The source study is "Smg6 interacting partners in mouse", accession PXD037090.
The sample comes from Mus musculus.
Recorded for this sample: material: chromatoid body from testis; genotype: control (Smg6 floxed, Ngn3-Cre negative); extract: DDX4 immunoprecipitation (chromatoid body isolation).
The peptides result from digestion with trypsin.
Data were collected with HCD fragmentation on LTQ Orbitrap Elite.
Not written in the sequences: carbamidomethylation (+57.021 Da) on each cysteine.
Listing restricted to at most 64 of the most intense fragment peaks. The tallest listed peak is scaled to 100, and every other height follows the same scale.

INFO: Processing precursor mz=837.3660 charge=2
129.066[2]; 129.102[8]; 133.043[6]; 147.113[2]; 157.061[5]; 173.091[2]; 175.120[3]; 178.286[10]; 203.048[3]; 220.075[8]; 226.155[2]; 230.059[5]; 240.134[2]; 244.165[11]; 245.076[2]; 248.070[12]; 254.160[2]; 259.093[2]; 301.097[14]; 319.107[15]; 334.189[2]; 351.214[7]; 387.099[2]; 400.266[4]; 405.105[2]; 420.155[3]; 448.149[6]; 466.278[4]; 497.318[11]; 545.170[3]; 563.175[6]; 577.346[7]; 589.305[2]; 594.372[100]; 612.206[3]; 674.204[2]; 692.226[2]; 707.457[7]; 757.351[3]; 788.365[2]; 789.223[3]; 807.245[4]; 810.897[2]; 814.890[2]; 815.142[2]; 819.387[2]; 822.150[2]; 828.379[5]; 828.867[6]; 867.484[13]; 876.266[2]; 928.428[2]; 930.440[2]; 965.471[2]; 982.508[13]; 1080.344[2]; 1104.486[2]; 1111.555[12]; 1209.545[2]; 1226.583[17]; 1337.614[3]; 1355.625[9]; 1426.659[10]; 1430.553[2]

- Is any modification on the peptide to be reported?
  Modifications to report: none.

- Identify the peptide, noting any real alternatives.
  CSAEDEDCLPPRPK (99%)

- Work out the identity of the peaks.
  [(147.113, "y1"), (244.165, "y2"), (400.266, "y3"), (497.318, "y4"), (594.372, "y5"), (707.457, "y6"), (867.484, "y7"), (982.508, "y8"), (1111.555, "y9"), (1226.583, "y10"), (1355.625, "y11"), (1426.659, "y12"), (757.351, "y13^2+"), (248.070, "b2"), (319.107, "b3"), (448.149, "b4"), (563.175, "b5"), (807.245, "b7"), (1430.553, "b12"), (129.102, "y1-H2O"), (226.155, "y2-H2O"), (577.346, "y5-NH3"), (1209.545, "y10-NH3"), (1337.614, "y11-H2O"), (230.059, "b2-H2O"), (301.097, "b3-H2O"), (545.170, "b5-H2O"), (674.204, "b6-H2O"), (133.043, "a1"), (220.075, "a2"), (420.155, "a4"), (245.076, "int ED"), (254.160, "int PR"), (351.214, "int PPR"), (387.099, "int EDC-H2O"), (405.105, "int EDC")]

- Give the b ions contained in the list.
  b2, b3, b4, b5, b7 and b12.

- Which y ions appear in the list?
  y1, y2, y3, y4, y5, y6, y7, y8, y9, y10, y11, y12 and y13.

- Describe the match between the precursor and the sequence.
  With a calculated m/z of 837.3665, the error comes to -0.6 ppm.